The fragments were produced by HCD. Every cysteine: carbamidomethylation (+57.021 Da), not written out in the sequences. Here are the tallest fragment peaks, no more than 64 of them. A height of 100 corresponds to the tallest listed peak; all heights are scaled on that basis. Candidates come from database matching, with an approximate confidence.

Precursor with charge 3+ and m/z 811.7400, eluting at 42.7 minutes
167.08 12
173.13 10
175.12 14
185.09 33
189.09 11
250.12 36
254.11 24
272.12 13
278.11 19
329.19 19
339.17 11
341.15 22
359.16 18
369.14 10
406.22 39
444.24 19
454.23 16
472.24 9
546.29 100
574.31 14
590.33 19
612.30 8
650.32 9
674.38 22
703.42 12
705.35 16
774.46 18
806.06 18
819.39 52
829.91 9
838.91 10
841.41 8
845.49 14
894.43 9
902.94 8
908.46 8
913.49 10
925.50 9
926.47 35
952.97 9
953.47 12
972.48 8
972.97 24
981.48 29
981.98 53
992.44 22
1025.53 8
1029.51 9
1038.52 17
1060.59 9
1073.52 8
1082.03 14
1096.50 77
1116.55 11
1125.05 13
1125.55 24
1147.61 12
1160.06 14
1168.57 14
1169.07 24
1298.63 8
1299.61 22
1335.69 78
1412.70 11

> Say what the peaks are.
y5 (546.29), y6 +K (674.38), y7^2+ +H (406.22), y11 (1298.63), y16^2+ (952.97), y17^2+ +G (981.48), y20^2+ +SSL (1125.05), y21^2+ +S (1168.57), b2 +PS (185.09), b3 +S (272.12), b4 +S (359.16), b5 +L (472.24), y8-17 (908.46), y14-17^2+ (829.91), y17-18^2+ (972.48), y17-17^2+ (972.97), y18-17^2+ (1029.51), y20-17^2+ (1116.55), y21-17^2+ (1160.06), b2-18 (167.08), b3-18 (254.11), b4-18 (341.15), b5-18 (454.23), b7-18 (612.30), b9-18 (841.41), a5 (444.24), prec-17^3+ (806.06), y16^2+ isotope (953.47), y17^2+ isotope (981.98), y20^2+ isotope (1125.55), y21^2+ isotope (1169.07)

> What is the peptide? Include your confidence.
- PSSSLGTQTYICNVNHKPSNTK: 0.90

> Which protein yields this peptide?
Immunoglobulin gamma-1 heavy chain (P0DOX5), residues 191 to 212 (not unique: other genes encoding it, 1).

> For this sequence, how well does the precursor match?
That is an error of +9.3 ppm, since the calculated m/z is 811.7324.